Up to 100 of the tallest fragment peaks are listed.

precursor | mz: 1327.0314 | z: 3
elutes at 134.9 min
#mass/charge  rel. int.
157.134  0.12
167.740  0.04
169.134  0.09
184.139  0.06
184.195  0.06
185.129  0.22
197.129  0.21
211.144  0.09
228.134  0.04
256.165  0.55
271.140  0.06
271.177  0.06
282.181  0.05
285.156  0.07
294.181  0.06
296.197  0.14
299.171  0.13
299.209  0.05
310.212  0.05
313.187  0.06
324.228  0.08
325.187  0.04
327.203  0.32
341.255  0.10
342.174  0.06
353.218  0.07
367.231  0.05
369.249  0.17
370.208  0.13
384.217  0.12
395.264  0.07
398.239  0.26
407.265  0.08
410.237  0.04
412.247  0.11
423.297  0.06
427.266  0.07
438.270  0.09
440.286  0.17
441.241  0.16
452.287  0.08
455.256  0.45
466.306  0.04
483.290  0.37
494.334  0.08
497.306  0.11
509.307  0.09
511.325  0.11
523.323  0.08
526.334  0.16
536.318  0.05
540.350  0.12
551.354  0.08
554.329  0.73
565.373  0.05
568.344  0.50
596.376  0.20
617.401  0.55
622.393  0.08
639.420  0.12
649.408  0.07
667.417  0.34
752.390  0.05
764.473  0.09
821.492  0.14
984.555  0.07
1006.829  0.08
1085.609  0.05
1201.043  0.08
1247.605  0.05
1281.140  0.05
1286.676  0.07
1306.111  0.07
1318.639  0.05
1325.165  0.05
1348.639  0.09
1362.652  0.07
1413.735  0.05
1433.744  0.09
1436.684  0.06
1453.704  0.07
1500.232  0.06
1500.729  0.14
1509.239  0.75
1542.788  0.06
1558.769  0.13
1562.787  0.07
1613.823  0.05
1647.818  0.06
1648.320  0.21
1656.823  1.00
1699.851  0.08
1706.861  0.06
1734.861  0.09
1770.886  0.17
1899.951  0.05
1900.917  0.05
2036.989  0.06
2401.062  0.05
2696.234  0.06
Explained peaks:
  294.18 y2
  407.27 y3
  617.40 y5
  821.49 y7
  984.56 y8
  1085.61 y9
  1286.68 y11
  1433.74 y12
  1562.79 y13
  1699.85 y14
  1770.89 y15
  2036.99 y17
  1281.14 y22^2
  1509.24 y27^2
  1558.77 y28^2
  1656.82 y30^2
  185.13 b2
  256.17 b3
  369.25 b4
  440.29 b5
  511.33 b6
  568.34 b7
  667.42 b8
  764.47 b9
  1500.23 y27-18^2
  1500.73 y27-17^2
  1647.82 y30-18^2
  1648.32 y30-17^2
  649.41 b8-18
  157.13 a2
  341.26 a4
  540.35 a7
  639.42 a8
  169.13 internal-VP-28
  197.13 internal-VP
  211.14 internal-PI
  228.13 internal-IN
  296.20 internal-VPV
  299.17 internal-AAGV
  313.19 internal-IAAG
  324.23 internal-PII
  325.19 internal-PIN
  327.20 internal-AIAA
  353.22 internal-GVPV
  395.26 internal-VPVV
Rank 1: AIAIAAGVPVVPGTNSPINSLHEAHEFSNTYGFPIIFK
Assignment confidence: 99%
Competing matches: none
Mods: none | Formula: C185H280N46O52 | Monoisotopic mass: 3978.0680 Da | Precursor error: +1.1 ppm | Share of listed intensity explained: 59% | Bonds covered: 23 of 37 | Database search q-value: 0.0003 | Protein match: Pyruvate carboxylase, mitochondrial (Pc, P52873) | Protein's organism: Rattus norvegicus

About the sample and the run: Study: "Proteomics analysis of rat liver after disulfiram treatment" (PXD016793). Species: Rattus norvegicus. Conditions of this sample: strain: Sprague-Dawley; material: liver; treatment: disulfiram; dose: 100 mg/kg body weight; medium: standard diet; time: 12 weeks. Digested with trypsin. Acquisition: HCD on Q Exactive.